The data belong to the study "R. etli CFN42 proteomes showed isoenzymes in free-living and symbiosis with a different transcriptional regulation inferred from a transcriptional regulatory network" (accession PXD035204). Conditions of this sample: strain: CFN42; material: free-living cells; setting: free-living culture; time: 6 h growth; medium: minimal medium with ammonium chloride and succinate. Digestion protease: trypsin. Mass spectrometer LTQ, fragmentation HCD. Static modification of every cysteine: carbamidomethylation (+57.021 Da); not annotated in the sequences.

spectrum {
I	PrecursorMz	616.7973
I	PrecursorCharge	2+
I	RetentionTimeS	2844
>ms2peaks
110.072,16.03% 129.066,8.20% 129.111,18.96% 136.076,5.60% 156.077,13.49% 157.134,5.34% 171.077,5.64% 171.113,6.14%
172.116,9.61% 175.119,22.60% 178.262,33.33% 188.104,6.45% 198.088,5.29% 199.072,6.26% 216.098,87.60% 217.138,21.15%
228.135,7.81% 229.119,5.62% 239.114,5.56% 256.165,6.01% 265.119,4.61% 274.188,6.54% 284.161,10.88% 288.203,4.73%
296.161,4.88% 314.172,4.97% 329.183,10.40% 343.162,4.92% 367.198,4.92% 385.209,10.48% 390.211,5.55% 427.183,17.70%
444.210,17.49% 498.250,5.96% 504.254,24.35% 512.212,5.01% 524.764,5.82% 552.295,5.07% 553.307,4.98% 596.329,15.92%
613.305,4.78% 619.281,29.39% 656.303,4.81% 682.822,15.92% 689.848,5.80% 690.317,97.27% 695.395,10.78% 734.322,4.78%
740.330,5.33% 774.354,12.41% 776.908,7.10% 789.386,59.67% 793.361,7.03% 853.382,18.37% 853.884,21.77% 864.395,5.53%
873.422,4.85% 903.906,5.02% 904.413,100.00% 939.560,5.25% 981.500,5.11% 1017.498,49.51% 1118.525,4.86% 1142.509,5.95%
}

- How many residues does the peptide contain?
  Peptide length = 12 residues.

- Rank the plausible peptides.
  TNLDVADNSGAR (confidence 0.99)

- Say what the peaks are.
  904.413 = y9 | 690.317 = y7 | 216.098 = b2 | 789.386 = y8 | 1017.498 = y10 | 619.281 = y6 | 504.254 = y5 | 175.119 = y1 | 427.183 = b4-NH3 | 444.210 = b4 | 329.183 = b3 | 129.066 = int. GA | 228.135 = int. NL | 188.104 = a2 | 199.072 = b2-NH3 | 171.113 = int. VA | 229.119 = int. LD | 390.211 = y4 | 198.088 = b2-H2O | 343.162 = int. NLD

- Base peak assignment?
  At m/z 904.413: y9, corresponding to the last 9 residues (DVADNSGAR), charge 1+.